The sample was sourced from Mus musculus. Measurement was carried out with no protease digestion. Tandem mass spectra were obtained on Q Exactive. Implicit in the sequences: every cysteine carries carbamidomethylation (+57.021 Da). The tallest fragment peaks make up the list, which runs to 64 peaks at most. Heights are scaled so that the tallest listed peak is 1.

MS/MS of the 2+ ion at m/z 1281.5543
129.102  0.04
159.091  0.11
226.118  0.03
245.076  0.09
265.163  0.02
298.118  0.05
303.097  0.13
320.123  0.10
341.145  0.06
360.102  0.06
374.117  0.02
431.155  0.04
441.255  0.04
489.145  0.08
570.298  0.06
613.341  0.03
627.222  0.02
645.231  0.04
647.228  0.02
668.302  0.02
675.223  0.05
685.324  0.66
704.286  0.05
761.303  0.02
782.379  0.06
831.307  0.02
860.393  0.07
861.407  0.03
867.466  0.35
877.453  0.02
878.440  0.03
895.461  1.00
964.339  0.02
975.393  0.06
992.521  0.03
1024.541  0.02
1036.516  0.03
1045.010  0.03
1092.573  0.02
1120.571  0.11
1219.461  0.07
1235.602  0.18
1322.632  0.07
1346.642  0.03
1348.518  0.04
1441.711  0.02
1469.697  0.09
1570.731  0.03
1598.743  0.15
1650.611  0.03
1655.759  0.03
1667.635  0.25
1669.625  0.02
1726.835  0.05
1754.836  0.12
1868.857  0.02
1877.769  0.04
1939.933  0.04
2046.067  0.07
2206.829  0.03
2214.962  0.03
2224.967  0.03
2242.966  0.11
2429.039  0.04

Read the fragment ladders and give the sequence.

With m/z 1281.5543 and charge 2+, the precursor has a neutral mass of 2561.094 Da.

y series | from C-terminus | start H2O + H+ (19.018):
y2 320.123: +301.105 = a gap that fits D + W (order open)
y 1667.635: +1347.512 = an unread stretch
y 1877.769: +210.134 = a gap that fits L/I + P (order open)
Final y -> MH+: 684.33 = an unread stretch

b series, reading in from the N-terminus, initial value a proton (1.007):
b 441.255: +440.248 = an unread stretch
b 570.298: +129.043 = E
b 685.324: +115.026 = D
b 782.379: +97.055 = P
b 895.461: +113.082 = L/I
b 992.521: +97.060 = P
b 1120.571: +128.050 = Q
b 1235.602: +115.031 = D
b 1322.632: +87.030 = S
b 1469.697: +147.065 = F
b 1598.743: +129.046 = E
b 1655.759: +57.016 = G
b 1754.836: +99.077 = V
b 2242.966: +488.130 = an unread stretch
b 2429.039: +186.073 = W
How far from the last b ion to MH+ minus water? 115.05 = D

These steps get as far as {440.248}EDPLPQDSFEGV{488.130}WD, leaving the gaps open. I and L are not distinguished.

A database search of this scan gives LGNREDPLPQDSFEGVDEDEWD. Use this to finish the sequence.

LGNR weighs 440.250, for the gap of 440.248.
DEDE weighs 488.139, for the gap of 488.130.
Its calculated mass is 2561.083 Da, and the precursor gives 2561.094.

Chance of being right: 99%
Explained peaks: b8 (895.461), b6 (685.324), a8 (867.466), y14 (1667.635), b11 (1235.602), b14 (1598.743), b16 (1754.836), b20 (2242.966), immonium W (159.091), b10 (1120.571), y2 (320.123), internal-ED (245.076), b13 (1469.697), internal-DEDE (489.145), b12 (1322.632), b7 (782.379), internal-PQD (341.145), b5 (570.298), internal-DED (360.102), y5-H2O (675.223), a16 (1726.835), internal-PQDSFE (704.286), y3-H2O (431.155), b4 (441.255), b21 (2429.039), y16 (1877.769), b8-NH3 (878.440), internal-PQ (226.118), b20-H2O (2224.967), b9 (992.521), a20 (2214.962), b15 (1655.759), y14-NH3 (1650.611), internal-EDE (374.117), a13 (1441.711), a10 (1092.573), b8-H2O (877.453), b6-NH3 (668.302)